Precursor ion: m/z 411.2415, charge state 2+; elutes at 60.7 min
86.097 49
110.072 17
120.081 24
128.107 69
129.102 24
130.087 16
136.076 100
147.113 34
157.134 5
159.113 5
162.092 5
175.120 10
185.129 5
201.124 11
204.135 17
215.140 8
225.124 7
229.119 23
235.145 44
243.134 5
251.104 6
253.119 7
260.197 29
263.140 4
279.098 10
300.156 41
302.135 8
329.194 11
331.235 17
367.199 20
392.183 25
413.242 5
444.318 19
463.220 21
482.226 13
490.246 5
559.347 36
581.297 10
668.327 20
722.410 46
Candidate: VYDLAIK
Probability correct: 0.99
Calculated mass: 820.4695 Da
Precursor mass error: -1.2 ppm
Explained intensity: 69%
Observed mass: 820.468 Da
Stretches of unproven order: none
Peak labels:
86.097 49 Imm-L/I
110.072 17 unknown
120.081 24 unknown
128.107 69 unknown
129.102 24 y_1-H2O
130.087 16 y_1-NH3
136.076 100 Imm-Y
147.113 34 y_1
157.134 5 internal LA-CO
159.113 5 unknown
162.092 5 unknown
175.120 10 unknown
185.129 5 internal LA
201.124 11 internal DL-CO
204.135 17 unknown
215.140 8 unknown
225.124 7 unknown
229.119 23 internal DL
235.145 44 a_2
243.134 5 unknown
251.104 6 internal YD-CO
253.119 7 unknown
260.197 29 y_2
263.140 4 b_2
279.098 10 internal YD
300.156 41 internal DLA
302.135 8 unknown
329.194 11 unknown
331.235 17 y_3
367.199 20 unknown
392.183 25 internal YDL
413.242 5 internal DLAI
444.318 19 y_4
463.220 21 internal YDLA
482.226 13 unknown
490.246 5 unknown
559.347 36 y_5
581.297 10 unknown
668.327 20 unknown
722.410 46 y_6

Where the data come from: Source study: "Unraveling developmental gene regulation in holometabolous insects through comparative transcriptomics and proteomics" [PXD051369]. Biological source: Bombyx mori. The sample: material: whole animal; time: pupa, day 3 post-pupation; stage: pupa. Proteolysis was carried out with trypsin. The spectra come from Orbitrap Exploris 480, and fragmentation was by HCD.